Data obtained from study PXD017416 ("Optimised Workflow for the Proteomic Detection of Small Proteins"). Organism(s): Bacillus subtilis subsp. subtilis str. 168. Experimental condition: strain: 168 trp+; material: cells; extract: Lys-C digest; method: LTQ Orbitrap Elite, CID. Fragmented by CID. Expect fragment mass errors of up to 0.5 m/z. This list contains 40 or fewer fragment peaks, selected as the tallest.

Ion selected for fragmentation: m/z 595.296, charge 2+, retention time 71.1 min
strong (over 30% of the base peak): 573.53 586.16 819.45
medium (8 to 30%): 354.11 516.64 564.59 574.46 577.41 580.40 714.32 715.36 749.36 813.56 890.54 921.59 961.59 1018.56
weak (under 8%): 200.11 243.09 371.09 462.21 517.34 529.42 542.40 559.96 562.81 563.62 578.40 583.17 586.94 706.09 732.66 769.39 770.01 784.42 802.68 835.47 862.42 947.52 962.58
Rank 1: [Carbamyl]-QAQPFLADEK [35%]
Peak annotations: {"b2+": 243.09, "b3-NH3+": 354.11, "b3+": 371.09, "y4+": 462.21, "prec-H2O++": 586.16, "y7+": 819.45, "y8+": 947.52, "y9+": 1018.56}